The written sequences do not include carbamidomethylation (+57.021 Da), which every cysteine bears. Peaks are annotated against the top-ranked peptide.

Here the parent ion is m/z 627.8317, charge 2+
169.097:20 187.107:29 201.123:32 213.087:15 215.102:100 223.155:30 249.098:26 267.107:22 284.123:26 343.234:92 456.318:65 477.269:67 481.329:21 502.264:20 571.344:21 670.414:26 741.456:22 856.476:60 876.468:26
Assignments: 343.23 -> y3, 456.32 -> y4, 571.34 -> y5, 670.41 -> y6, 741.46 -> y7, 856.48 -> y8, 477.27 -> y9^2+, 215.10 -> b2, 284.12 -> b3-H2O, 187.11 -> a2, 213.09 -> internal PD
Rank 1: VDSPDAVDLPVK (0.99)
Elemental formula: C55H91N13O20
Monoisotopic mass: 1253.6503 Da
Backbone bonds with an ion: 8 of 11
Observed mass: 1253.649 Da
Residues whose order the peaks leave open: V1-D2, P10-K12

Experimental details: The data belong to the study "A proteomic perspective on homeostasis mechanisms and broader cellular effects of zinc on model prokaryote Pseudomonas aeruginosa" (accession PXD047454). This one is from Pseudomonas aeruginosa PAO1. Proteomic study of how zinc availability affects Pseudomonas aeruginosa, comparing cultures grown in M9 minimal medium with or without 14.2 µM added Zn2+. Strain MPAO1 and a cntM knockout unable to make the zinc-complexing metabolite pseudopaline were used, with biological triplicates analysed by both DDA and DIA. The sample: material: cells; medium: M9 minimal medium; time: 16 h (mid-log phase). Digested with trypsin. MS used: Q Exactive.